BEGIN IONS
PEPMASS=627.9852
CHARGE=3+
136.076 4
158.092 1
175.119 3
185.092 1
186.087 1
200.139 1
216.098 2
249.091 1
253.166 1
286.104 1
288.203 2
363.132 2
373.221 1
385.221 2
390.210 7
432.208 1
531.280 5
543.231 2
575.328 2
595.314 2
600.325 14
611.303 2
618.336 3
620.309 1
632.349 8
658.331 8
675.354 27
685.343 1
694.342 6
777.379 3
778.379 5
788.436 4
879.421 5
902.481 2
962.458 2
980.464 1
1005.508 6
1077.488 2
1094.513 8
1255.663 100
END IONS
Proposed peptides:
1. KSSEVYGQTNIGGK(carb)GGTR (prob. 0.90)
Molecular formula: C77H128N26O29; Intensity explained: 42%; Backbone bonds with an ion: 10 of 17; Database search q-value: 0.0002; From protein: Glycerol kinase (glpK, A0ABD0BJI0); Protein positions: 220-237; Taxon: Enterobacter cloacae; Order taken from the database: K1-E4, G7-Q8, G13-K14, G15-T17
Peaks accounted for: {"imm Y": 136.076, "y1-NH3": 158.092, "y1": 175.119, "internal GQ": 186.087, "internal TN": 216.098, "y4": 390.210, "b4": 432.208, "b5": 531.280, "y6-H2O": 600.325, "y6": 618.336, "y7-NH3": 658.331, "y7": 675.354, "b6": 694.342, "y8": 788.436, "b8": 879.421, "y9": 902.481, "b9-H2O": 962.458, "b9": 980.464, "b10-NH3": 1077.488, "b10": 1094.513}

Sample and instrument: The specimen is from Enterobacter cloacae. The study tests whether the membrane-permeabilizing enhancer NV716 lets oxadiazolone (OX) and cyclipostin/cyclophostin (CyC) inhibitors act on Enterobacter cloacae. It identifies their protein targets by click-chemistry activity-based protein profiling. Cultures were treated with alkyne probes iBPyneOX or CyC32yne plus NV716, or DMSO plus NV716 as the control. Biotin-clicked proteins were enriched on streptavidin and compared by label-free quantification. The sample: strain: ATCC 23355; material: cell lysate; extract: streptavidin enrichment of click-labelled proteins. enzyme=trypsin. For these measurements the instrument was Q Exactive Plus. Where isotope peaks gave a fragment's charge, it was converted to its singly charged m/z.